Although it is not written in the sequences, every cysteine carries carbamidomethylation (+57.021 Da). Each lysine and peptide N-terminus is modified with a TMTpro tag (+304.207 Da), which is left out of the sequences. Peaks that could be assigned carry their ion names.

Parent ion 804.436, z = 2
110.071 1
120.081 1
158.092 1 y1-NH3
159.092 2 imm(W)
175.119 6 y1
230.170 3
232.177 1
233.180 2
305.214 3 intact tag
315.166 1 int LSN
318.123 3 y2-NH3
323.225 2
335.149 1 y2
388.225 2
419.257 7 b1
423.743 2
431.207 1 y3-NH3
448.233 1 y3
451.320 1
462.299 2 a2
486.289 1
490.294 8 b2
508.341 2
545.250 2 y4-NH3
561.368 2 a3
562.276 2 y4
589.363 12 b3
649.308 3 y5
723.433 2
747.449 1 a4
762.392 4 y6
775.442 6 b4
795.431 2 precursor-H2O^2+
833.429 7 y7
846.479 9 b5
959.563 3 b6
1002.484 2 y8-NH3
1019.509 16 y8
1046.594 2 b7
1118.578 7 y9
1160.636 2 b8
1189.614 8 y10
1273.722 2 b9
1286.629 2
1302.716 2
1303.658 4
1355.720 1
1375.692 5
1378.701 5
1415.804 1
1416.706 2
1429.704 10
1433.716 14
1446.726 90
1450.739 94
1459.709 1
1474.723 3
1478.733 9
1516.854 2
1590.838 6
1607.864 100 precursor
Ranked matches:
1) NAVWALSNLCR: 0.99
Mods: only the fixed ones
Formula: C64[13C]7H115N19[15N]2O19S
Calculated monoisotopic mass: 1606.8574 Da
Cleavages seen: 10 of 10

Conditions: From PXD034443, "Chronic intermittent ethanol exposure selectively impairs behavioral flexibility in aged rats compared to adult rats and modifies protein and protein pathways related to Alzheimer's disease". Sample from Rattus norvegicus. Experimental condition: material: hippocampus; time: aged (70 weeks old at start); tmt mix: ethanol gavage and water gavage rats; fraction: 5. Protein cleavage by trypsin. Run on Q Exactive HF.